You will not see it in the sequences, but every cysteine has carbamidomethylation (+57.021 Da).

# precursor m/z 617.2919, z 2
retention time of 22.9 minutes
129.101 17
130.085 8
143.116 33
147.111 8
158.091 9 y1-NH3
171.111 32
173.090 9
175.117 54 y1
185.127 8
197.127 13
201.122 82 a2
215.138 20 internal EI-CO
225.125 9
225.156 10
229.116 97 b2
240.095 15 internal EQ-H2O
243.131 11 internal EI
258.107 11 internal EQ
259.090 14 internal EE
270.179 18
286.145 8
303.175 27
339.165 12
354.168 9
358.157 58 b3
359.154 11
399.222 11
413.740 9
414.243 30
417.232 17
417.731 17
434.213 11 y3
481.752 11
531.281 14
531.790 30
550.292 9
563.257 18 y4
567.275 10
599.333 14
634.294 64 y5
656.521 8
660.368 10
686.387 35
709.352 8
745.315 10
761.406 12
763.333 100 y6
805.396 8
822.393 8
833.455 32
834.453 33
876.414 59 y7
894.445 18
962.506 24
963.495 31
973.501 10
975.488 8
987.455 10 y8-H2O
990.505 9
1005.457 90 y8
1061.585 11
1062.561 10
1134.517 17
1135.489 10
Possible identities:
1. VEEIEAEQMR (confident)
Mods: none
Calculated monoisotopic mass: 1232.5707 Da
Precursor mass error: -1.2 ppm
Matched intensity: 50%
Bonds covered: 7 of 9
Observed mass: 1232.569 Da
Residues whose order the peaks leave open: V1-E2, Q8-M9
Another precursor seems to contribute: GIVEFSGKPAAR (2+), giving b2 171.11, b3 270.18, b4 399.22, y4 414.24, y7 686.39, y8 833.46

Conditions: Protein cleavage by trypsin. Recorded with HCD fragmentation (instrument: Orbitrap Exploris 480).